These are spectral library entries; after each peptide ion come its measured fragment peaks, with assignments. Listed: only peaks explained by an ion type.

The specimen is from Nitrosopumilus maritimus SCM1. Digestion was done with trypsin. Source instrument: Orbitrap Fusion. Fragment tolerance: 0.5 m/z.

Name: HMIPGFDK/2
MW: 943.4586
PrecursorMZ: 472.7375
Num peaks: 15
120.09 100 F immonium
129.19 38 y1-H2O
147.16 37 y1
241.13 12 a2
262.15 14 y2
269.16 44 b2
364.28 34 b3-H2O
382.27 27 b3
518.34 30 b5-H2O
536.30 11 b5
563.33 60 y5
564.35 19 y5 M+1
676.42 22 y6
677.37 9 y6 M+1
807.48 10 y7
Posterior probability: 0.99

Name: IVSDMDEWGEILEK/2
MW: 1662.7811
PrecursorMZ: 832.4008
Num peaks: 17
147.13 20 y1
159.06 17 W immonium
185.15 80 a2
213.13 54 b2
258.15 23 y2-H2O
389.22 18 y3
502.32 16 y4
688.39 21 y6
874.54 39 y7
875.49 17 y7 M+1
1003.52 16 y8
1118.60 44 y9
1232.67 15 y10-NH3
1249.64 14 y10
1364.69 18 y11
1451.74 100 y12
1452.62 37 y12 M+1
Posterior probability: 0.99

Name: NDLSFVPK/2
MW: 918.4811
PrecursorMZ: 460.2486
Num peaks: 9
120.11 24 F immonium
129.15 44 y1-H2O
147.10 58 y1
226.22 18 y2-H2O
230.14 23 b2
244.20 100 y2
343.28 21 y3 or b3
413.25 17 b4-NH3
577.37 27 y5
Posterior probability: 0.99